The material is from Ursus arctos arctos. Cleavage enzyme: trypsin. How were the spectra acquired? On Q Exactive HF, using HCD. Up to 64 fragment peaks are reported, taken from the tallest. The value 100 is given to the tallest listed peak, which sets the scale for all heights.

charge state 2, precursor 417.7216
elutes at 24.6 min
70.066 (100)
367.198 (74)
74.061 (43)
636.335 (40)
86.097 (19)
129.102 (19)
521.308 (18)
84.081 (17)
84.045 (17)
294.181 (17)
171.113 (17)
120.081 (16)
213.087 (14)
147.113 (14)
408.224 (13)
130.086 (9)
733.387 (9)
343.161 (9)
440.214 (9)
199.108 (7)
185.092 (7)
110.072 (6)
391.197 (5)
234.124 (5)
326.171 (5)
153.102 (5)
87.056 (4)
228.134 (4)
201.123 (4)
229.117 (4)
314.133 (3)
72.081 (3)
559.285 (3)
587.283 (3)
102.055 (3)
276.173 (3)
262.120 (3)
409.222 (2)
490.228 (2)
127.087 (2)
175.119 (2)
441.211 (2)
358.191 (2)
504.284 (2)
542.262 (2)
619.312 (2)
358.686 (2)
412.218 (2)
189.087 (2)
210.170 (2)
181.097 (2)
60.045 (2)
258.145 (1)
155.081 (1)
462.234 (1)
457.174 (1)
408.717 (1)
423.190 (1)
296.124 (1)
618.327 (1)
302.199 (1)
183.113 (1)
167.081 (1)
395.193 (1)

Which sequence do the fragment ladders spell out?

Precursor m/z 417.7216 at 2+ works out to 833.429 Da neutral mass.

y ions, from the C-terminus, starting at water plus a proton (19.018):
y1 147.113: +128.095 = K
y2 294.181: +147.068 = F
y3 408.224: +114.043 = N
y4 521.308: +113.084 = L/I
y5 636.335: +115.027 = D
y6 733.387: +97.052 = P
Taking the last y ion from MH+ leaves 101.05 = T

b-ion ladder, read starting at the N-terminus, from a single proton (1.007):
b2 199.108: +198.101 = a gap consistent with P + T
b3 314.133: +115.025 = D

TPDLNFK is the matched peptide, and its calculated mass is 833.428 Da. The mass differences alone cannot distinguish L from I.

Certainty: 99%
Assignments: {"immonium P": 70.066, "y6^2": 367.198, "a1": 74.061, "y5": 636.335, "immonium L/I": 86.097, "y1-H2O": 129.102, "y4": 521.308, "immonium K-NH3": 84.081, "y2": 294.181, "a2": 171.113, "immonium F": 120.081, "int. PD": 213.087, "y1": 147.113, "y3": 408.224, "y1-NH3": 130.086, "y6": 733.387, "int. DLN": 343.161, "int. PDLN": 440.214, "b2": 199.108, "int. PD-CO": 185.092, "y3-NH3": 391.197, "int. NF-CO": 234.124, "int. PDL": 326.171, "immonium N": 87.056, "int. LN": 228.134, "int. DL-CO": 201.123, "int. DL": 229.117, "b3": 314.133, "int. PDLNF": 587.283, "y2-H2O": 276.173, "int. NF": 262.120, "int. DLNF": 490.228, "y6-H2O^2": 358.191, "y4-NH3": 504.284, "y5-NH3": 619.312, "y6-NH3^2": 358.686, "b2-H2O": 181.097, "precursor-H2O^2": 408.717, "b3-H2O": 296.124, "y5-H2O": 618.327}